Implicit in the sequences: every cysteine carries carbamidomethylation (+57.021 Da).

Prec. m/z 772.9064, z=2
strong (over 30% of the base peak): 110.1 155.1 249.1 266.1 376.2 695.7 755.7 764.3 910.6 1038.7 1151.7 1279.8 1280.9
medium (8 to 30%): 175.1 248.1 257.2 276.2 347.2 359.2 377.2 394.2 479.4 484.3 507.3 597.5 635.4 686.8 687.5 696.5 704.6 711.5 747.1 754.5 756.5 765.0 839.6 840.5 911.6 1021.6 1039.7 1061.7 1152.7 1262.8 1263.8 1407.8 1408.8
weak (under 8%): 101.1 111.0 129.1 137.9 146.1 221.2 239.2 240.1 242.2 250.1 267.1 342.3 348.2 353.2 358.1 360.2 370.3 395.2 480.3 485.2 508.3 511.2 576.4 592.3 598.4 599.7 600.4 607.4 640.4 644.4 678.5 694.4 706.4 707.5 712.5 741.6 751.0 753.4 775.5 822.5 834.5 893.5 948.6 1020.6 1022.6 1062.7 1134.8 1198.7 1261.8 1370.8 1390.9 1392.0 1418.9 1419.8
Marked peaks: y1 +R = 175.1 | y2 +T = 276.2 | y3 +A = 347.2 | y4 +H = 484.3 | y5 +L = 597.5 | y6 +N = 711.5 | y7 +Q = 839.6 | y8 +A = 910.6 | y9 +Q = 1038.7 | y10 +I = 1151.7 | y10^2+ = 576.4 | y11 +Q = 1279.8 | y11^2+ = 640.4 | y12 +Q = 1407.8 | y12^2+ = 704.6 | b2 +HQ = 266.1 | b3 +Q = 394.2 | b4 +I = 507.3 | b5 +Q = 635.4 | b6 +A = 706.4 | b7 +Q = 834.5 | b8 +N = 948.6 | b9 +L = 1061.7 | b10 +H = 1198.7 | b12 +AT = 1370.8 | y6-NH3 = 694.4 | y7-NH3 = 822.5 | y8-NH3 = 893.5 | y9-H2O = 1020.6 | y9-NH3 = 1021.6 | y11-H2O = 1261.8 | y11-NH3 = 1262.8 | y12-NH3 = 1390.9 | b2-H2O = 248.1 | b2-NH3 = 249.1 | b3-H2O = 376.2 | a4 = 479.4 | a5 = 607.4 | a6 = 678.5 | parent-H2O^2+ = 764.3 | b3 iso1 = 395.2 | y4 iso1 = 485.2 | b4 iso1 = 508.3 | b6 iso1 = 707.5 | y6 iso1 = 712.5 | y7 iso1 = 840.5 | y8 iso1 = 911.6 | y9-NH3 iso1 = 1022.6 | y9 iso1 = 1039.7 | b9 iso1 = 1062.7 | y10 iso1 = 1152.7 | y11-NH3 iso1 = 1263.8 | y11 iso1 = 1280.9 | y12-NH3 iso1 = 1392.0 | y12 iso1 = 1408.8
Best candidate: HQQIQAQNLHATR
Confidence: 99%
Other candidates: none
Modifications: none | Elemental formula: C64H105N25O20 | Error: +1.0 ppm | Explained intensity: 68% | Bonds covered: 12 of 12 | Protein: EF hand domain-containing protein (TGME49_227800, S8GFP6) | Species: Toxoplasma gondii | Observed mass: 1543.798 Da

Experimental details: Sample from Toxoplasma gondii. Digestion: trypsin. Spectrometer: Orbitrap Eclipse. Low-resolution MS/MS; allow 0.5 m/z on fragment masses.